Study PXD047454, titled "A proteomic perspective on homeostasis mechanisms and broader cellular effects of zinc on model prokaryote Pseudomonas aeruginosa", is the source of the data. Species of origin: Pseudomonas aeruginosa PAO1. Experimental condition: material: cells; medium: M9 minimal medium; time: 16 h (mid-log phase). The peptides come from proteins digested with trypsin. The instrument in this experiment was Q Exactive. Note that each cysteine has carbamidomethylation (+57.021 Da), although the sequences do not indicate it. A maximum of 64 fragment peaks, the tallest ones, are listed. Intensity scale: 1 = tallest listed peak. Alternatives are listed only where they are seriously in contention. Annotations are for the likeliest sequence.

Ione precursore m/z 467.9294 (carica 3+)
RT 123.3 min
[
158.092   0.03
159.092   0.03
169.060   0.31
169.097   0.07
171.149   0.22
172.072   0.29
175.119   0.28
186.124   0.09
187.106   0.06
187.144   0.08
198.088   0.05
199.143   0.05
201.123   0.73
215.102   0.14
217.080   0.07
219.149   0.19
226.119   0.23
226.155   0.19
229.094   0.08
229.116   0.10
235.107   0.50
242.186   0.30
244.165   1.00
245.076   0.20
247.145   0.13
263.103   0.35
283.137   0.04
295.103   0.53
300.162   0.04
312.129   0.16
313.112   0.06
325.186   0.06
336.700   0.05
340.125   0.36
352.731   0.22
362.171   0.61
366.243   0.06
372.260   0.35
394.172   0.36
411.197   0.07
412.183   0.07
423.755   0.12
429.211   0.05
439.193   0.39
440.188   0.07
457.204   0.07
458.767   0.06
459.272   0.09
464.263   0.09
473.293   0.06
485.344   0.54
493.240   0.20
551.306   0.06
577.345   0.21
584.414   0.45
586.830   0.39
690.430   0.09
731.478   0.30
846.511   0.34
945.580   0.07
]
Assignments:
244.165 y2 +PK
372.260 y3 +K
485.344 y4 +L
584.414 y5 +V
731.478 y6 +F
366.243 y6(2+)
846.511 y7 +D
423.755 y7(2+)
945.580 y8 +V
473.293 y8(2+)
457.204 b5
226.155 y2-18
169.060 b2-18
340.125 b4-18
439.193 b5-18
429.211 a5
229.094 int GGN
362.171 int VDF
Candidate: EGGNVVDFVLKPK (confidence 99%)
Mods: none
Calculated monoisotopic mass: 1400.7664 Da
Error: +0.0 ppm
Intensity explained: 43%
Backbone bonds with an ion: 7 of 12
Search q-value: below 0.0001
Order taken from the database: E1-V5, P12-K13